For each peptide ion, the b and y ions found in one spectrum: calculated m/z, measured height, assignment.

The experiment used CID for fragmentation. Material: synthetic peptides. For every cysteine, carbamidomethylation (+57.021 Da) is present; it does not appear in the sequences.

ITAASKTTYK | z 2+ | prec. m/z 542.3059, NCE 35
-----
    215.14 13 "b(2)"
    286.18 3 "b(3)"
    310.18 4 "y(2)"
    337.20 1 "b(7)^2+"
    357.21 5 "b(4)"
    364.20 2 "y(6)^2+"
    399.72 6 "y(7)^2+"
    411.22 4 "y(3)"
    435.24 100 "y(8)^2+"
    444.25 3 "b(5)"
    469.25 2 "b(9)^2+"
    485.76 93 "y(9)^2+"
    512.27 20 "y(4)"
    572.34 3 "b(6)"
    640.37 10 "y(5)"
    673.39 3 "b(7)"
    727.40 36 "y(6)"
    774.44 5 "b(8)"
    798.44 29 "y(7)"
    869.47 80 "y(8)"
    937.50 10 "b(9)"
    970.52 11 "y(9)"
-----

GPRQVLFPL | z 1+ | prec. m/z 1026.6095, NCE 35
-----
    311.18 10 "b(3)"
    376.22 3 "y(3)"
    439.24 9 "b(4)"
    489.31 1 "y(4)"
    538.31 12 "b(5)"
    588.38 1 "y(5)"
    651.39 35 "b(6)"
    716.43 1 "y(6)"
    798.46 100 "b(7)"
    872.54 61 "y(7)"
    895.51 15 "b(8)"
    969.59 6 "y(8)"
-----

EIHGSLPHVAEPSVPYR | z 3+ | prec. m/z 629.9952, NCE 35
-----
    218.12 1 "y(3)^2+"
    219.11 1 "b(4)^2+"
    243.13 2 "b(2)"
    267.66 1 "y(4)^2+"
    311.17 1 "y(5)^2+"
    319.17 1 "b(6)^2+"
    338.18 1 "y(2)"
    359.70 11 "y(6)^2+"
    367.70 1 "b(7)^2+"
    380.19 7 "b(3)"
    435.24 11 "y(3)"
    436.22 29 "b(8)^2+"
    485.76 12 "b(9)^2+"
    509.27 5 "y(9)^2+"
    521.28 17 "b(10)^2+"
    524.25 1 "b(5)"
    534.30 8 "y(4)"
    577.80 70 "y(10)^2+"
    585.80 49 "b(11)^2+"
    621.34 10 "y(5)"
    626.33 1 "y(11)^2+"
    634.33 1 "b(12)^2+"
    677.84 1 "b(13)^2+"
    682.87 5 "y(12)^2+"
    718.39 100 "y(6)"
    726.39 5 "y(13)^2+"
    727.38 3 "b(14)^2+"
    734.38 3 "b(7)"
    754.90 51 "y(14)^2+"
    823.43 14 "y(15)^2+"
    847.43 25 "y(7)"
    857.43 1 "b(16)^2+"
    871.44 4 "b(8)"
    879.97 1 "y(16)^2+"
    918.47 53 "y(8)"
    970.51 1 "b(9)"
    1017.54 14 "y(9)"
    1041.55 1 "b(10)"
    1154.60 1 "y(10)"
    1170.59 1 "b(11)"
    1251.65 1 "y(11)"
-----

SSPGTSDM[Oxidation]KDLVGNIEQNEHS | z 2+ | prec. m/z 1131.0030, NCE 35
-----
    329.15 3 "b(4)"
    372.15 1 "y(3)"
    430.19 1 "b(5)"
    486.19 3 "y(4)"
    517.23 1 "b(6)"
    568.25 1 "b(11)^2+"
    614.25 9 "y(5)"
    620.30 1 "y(11)^2+"
    632.25 3 "b(7)"
    646.30 1 "b(13)^2+"
    677.82 1 "y(12)^2+"
    743.30 11 "y(6)"
    779.29 1 "b(8)"
    815.38 5 "y(14)^2+"
    824.38 1 "b(16)^2+"
    856.38 7 "y(7)"
    872.89 2 "y(15)^2+"
    888.41 1 "b(17)^2+"
    907.38 3 "b(9)"
    916.41 5 "y(16)^2+"
    945.43 1 "b(18)^2+"
    966.93 4 "y(17)^2+"
    970.42 6 "y(8)"
    995.44 3 "y(18)^2+"
    1022.41 8 "b(10)"
    1027.44 55 "y(9)"
    1043.97 100 "y(19)^2+"
    1078.48 27 "b(20)^2+"
    1087.49 7 "y(20)^2+"
    1135.49 1 "b(11)"
    1234.56 19 "b(12)"
    1239.60 15 "y(11)"
    1291.58 2 "b(13)"
    1354.62 11 "y(12)"
    1405.63 3 "b(14)"
    1482.72 3 "y(13)"
    1518.71 9 "b(15)"
    1629.75 17 "y(14)"
    1647.75 4 "b(16)"
    1744.78 1 "y(15)"
    1775.81 3 "b(17)"
    1831.81 1 "y(16)"
    1889.85 1 "b(18)"
    1932.86 1 "y(17)"
    1989.88 1 "y(18)"
-----

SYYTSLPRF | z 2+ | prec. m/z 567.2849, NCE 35
-----
    166.09 1 "y(1)"
    251.10 29 "b(2)"
    310.18 1 "y(5)^2+"
    322.19 3 "y(2)"
    360.71 1 "y(6)^2+"
    414.17 24 "b(3)"
    419.24 100 "y(3)"
    442.24 27 "y(7)^2+"
    484.75 10 "b(8)^2+"
    515.21 22 "b(4)"
    523.77 1 "y(8)^2+"
    532.32 36 "y(4)"
    602.25 11 "b(5)"
    619.36 48 "y(5)"
    715.33 33 "b(6)"
    720.40 55 "y(6)"
    812.38 1 "b(7)"
    883.47 73 "y(7)"
    968.48 5 "b(8)"
-----

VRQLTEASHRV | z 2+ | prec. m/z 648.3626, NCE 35
-----
    256.18 2 "b(2)"
    274.19 1 "y(2)"
    364.21 1 "b(6)^2+"
    384.24 1 "b(3)"
    399.73 1 "b(7)^2+"
    400.21 1 "y(7)^2+"
    411.25 2 "y(3)"
    443.24 1 "b(8)^2+"
    497.32 1 "b(4)"
    498.28 3 "y(4)"
    511.77 4 "b(9)^2+"
    520.78 1 "y(9)^2+"
    569.32 20 "y(5)"
    589.82 21 "b(10)^2+"
    598.83 100 "y(10)^2+"
    698.36 2 "y(6)"
    727.41 12 "b(6)"
    798.45 3 "b(7)"
    799.41 5 "y(7)"
    885.48 3 "b(8)"
    912.49 3 "y(8)"
    1022.54 5 "b(9)"
    1040.55 8 "y(9)"
    1196.65 1 "y(10)"
-----

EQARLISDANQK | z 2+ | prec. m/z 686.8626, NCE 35
-----
    258.11 11 "b(2)"
    275.17 4 "y(2)"
    329.15 1 "b(3)"
    331.66 1 "y(6)^2+"
    356.21 1 "b(6)^2+"
    388.20 2 "y(7)^2+"
    389.21 5 "y(3)"
    457.24 1 "b(8)^2+"
    460.25 60 "y(4)"
    485.25 7 "b(4)"
    492.76 1 "b(9)^2+"
    549.78 2 "b(10)^2+"
    558.31 6 "y(10)^2+"
    575.28 5 "y(5)"
    598.33 8 "b(5)"
    613.81 10 "b(11)^2+"
    622.34 25 "y(11)^2+"
    662.31 21 "y(6)"
    711.41 28 "b(6)"
    775.39 5 "y(7)"
    798.45 8 "b(7)"
    888.48 6 "y(8)"
    913.47 100 "b(8)"
    984.51 19 "b(9)"
    1044.58 1 "y(9)"
    1098.55 25 "b(10)"
    1115.62 3 "y(10)"
    1226.61 18 "b(11)"
    1243.68 1 "y(11)"
-----

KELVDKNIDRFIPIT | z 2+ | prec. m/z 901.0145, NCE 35
-----
    258.14 1 "b(2)"
    330.20 14 "y(3)"
    371.23 2 "b(3)"
    414.23 1 "b(7)^2+"
    431.25 1 "y(7)^2+"
    443.29 2 "y(4)"
    470.30 3 "b(4)"
    528.29 1 "b(9)^2+"
    585.32 20 "b(5)"
    590.35 1 "y(5)"
    606.34 2 "b(10)^2+"
    666.37 2 "y(11)^2+"
    679.88 4 "b(11)^2+"
    713.42 13 "b(6)"
    715.90 2 "y(12)^2+"
    736.42 59 "b(12)^2+"
    746.46 21 "y(6)"
    772.45 10 "y(13)^2+"
    784.94 28 "b(13)^2+"
    836.97 5 "y(14)^2+"
    841.49 100 "b(14)^2+"
    861.48 9 "y(7)"
    940.55 3 "b(8)"
    974.57 6 "y(8)"
    1055.57 16 "b(9)"
    1088.61 14 "y(9)"
    1211.67 3 "b(10)"
    1216.70 24 "y(10)"
    1331.73 9 "y(11)"
    1358.74 3 "b(11)"
    1430.80 3 "y(12)"
    1471.83 59 "b(12)"
    1543.88 2 "y(13)"
    1568.88 1 "b(13)"
    1672.93 1 "y(14)"
    1681.96 1 "b(14)"
-----

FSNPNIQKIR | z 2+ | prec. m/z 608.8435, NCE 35
-----
    175.12 3 "y(1)"
    235.11 4 "b(2)"
    288.20 8 "y(2)"
    349.15 4 "b(3)"
    386.25 3 "y(6)^2+"
    416.30 10 "y(3)"
    434.77 48 "y(7)^2+"
    446.20 1 "b(4)"
    491.79 61 "y(8)^2+"
    521.79 1 "b(9)^2+"
    535.31 25 "y(9)^2+"
    544.36 22 "y(4)"
    560.25 2 "b(5)"
    657.44 9 "y(5)"
    673.33 4 "b(6)"
    771.48 8 "y(6)"
    801.39 2 "b(7)"
    868.54 100 "y(7)"
    929.48 2 "b(8)"
    982.58 8 "y(8)"
    1042.57 8 "b(9)"
    1069.61 2 "y(9)"
-----

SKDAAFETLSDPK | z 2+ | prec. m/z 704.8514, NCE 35
-----
    216.13 2 "b(2)"
    244.17 29 "y(2)"
    331.16 6 "b(3)"
    359.19 2 "y(3)"
    375.18 1 "b(7)^2+"
    395.20 1 "y(7)^2+"
    402.20 2 "b(4)"
    425.70 1 "b(8)^2+"
    446.22 4 "y(4)"
    473.24 4 "b(5)"
    482.24 1 "b(9)^2+"
    504.26 1 "y(9)^2+"
    539.77 1 "y(10)^2+"
    559.31 3 "y(5)"
    620.30 7 "b(6)"
    660.36 8 "y(6)"
    661.34 2 "y(12)^2+"
    749.35 4 "b(7)"
    789.40 11 "y(7)"
    850.39 2 "b(8)"
    936.47 19 "y(8)"
    963.48 3 "b(9)"
    1007.50 9 "y(9)"
    1050.51 5 "b(10)"
    1078.54 10 "y(10)"
    1165.54 100 "b(11)"
    1193.57 16 "y(11)"
    1262.59 1 "b(12)"
-----